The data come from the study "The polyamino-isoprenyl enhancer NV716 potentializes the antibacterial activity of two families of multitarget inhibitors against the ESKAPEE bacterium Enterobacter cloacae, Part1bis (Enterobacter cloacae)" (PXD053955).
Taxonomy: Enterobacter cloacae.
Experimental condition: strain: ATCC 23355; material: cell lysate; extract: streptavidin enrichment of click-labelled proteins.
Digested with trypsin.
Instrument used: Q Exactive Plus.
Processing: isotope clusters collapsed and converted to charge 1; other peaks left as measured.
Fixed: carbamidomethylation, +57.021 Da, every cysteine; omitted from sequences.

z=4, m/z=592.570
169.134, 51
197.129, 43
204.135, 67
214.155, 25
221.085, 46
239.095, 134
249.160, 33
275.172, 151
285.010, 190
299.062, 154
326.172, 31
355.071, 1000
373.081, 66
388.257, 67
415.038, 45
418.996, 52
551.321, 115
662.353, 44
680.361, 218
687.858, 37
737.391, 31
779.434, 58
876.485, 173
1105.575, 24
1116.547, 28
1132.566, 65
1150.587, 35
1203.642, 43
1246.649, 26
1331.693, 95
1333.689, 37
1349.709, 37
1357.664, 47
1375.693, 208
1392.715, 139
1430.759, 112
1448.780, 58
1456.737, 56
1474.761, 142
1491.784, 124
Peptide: QLEK[Carbamyl]DDIKHIEVPVEYIAGK (prob. 0.15); alternatively QLEKDDIK[Carbamyl]HIEVPVEYIAGK (prob. 0.15); alternatively [Carbamyl]-QLEKDDIKHIEVPVEYIAGK (prob. 0.05)
Matched peaks (first sequence):
169.134 VP-CO internal
197.129 VP internal
204.135 y2
214.155 a2
275.172 y3
326.172 EVP internal
388.257 y4
551.321 y5
662.353 y6-H2O
680.361 y6
687.858 b11-H2O²⁺
737.391 b12-H2O²⁺
779.434 y7
876.485 y8
1150.587 b9
1246.649 b10-NH3
1375.693 b11-NH3
1392.715 b11
1474.761 b12-NH3
1491.784 b12